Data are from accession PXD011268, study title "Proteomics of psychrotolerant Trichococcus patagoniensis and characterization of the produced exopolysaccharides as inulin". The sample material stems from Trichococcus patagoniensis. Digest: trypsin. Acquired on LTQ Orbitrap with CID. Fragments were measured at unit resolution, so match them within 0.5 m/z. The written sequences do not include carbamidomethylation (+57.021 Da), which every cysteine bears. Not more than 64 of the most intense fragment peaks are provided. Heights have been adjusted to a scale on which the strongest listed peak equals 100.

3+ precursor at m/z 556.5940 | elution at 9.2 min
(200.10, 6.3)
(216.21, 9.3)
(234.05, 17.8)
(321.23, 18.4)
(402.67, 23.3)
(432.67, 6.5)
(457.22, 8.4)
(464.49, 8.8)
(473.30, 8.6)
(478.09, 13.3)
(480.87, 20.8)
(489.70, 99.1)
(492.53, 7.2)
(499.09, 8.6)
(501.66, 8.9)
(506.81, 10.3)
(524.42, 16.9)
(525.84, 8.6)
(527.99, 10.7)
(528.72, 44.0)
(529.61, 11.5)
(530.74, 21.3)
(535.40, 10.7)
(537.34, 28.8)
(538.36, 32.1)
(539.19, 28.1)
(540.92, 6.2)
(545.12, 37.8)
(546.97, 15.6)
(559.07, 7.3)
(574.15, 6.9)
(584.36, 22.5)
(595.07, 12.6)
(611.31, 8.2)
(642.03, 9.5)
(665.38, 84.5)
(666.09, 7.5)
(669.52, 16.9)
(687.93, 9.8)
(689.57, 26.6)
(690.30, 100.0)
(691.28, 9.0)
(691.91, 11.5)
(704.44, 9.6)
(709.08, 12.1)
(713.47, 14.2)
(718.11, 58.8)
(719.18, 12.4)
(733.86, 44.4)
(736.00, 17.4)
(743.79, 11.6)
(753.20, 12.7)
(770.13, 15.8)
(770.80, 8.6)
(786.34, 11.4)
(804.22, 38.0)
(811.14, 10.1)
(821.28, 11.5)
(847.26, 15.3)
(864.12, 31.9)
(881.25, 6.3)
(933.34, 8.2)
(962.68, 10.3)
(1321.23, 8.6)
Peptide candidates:
* SNHYYAKNPETESK, secure, 99%
Mods: none; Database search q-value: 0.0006; Taxon: Trichococcus patagoniensis; Precursor neutral mass: 1666.760 Da; Stretches of unproven order: S1-N2, Y4-A6, E10-E12, S13-K14
Fragment annotation:
mz,ion
690.30,y6
489.70,b8²⁺ or y12³⁺
665.38,y11²⁺
718.11,b12²⁺ or b6-H2O
733.86,y12²⁺
804.22,y7
538.36,b9²⁺
864.12,b7
402.67,y7²⁺
234.05,y2
736.00,b6
691.28,y6+i
432.67,b7²⁺